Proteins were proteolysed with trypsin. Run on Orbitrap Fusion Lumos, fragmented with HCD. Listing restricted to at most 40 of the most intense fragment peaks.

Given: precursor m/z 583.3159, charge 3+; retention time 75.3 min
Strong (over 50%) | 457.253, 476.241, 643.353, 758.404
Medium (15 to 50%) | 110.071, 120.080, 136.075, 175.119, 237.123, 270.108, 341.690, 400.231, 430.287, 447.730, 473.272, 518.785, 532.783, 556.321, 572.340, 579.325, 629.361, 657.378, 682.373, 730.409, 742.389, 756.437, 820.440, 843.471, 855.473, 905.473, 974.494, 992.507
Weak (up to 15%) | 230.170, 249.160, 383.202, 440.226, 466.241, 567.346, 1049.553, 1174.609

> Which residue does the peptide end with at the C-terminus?
R, that is, arginine.

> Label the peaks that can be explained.
758.404  b5
643.353  y6
457.253  y4
120.080  Imm-F
629.361  b4
974.494  b7-H2O
572.340  b3
556.321  y5
992.507  b7
843.471  y8
905.473  b6
756.437  y7
473.272  b2
730.409  a5
400.231  y3
175.119  y1
440.226  y4-NH3
1174.609  b9-H2O
230.170  whole tag
383.202  y3-NH3

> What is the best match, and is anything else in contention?
(+229.16)-GWVGEFSLSVGPQR, probability 99%

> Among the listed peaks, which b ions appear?
b2, b3, b4, b5, b6 and b7.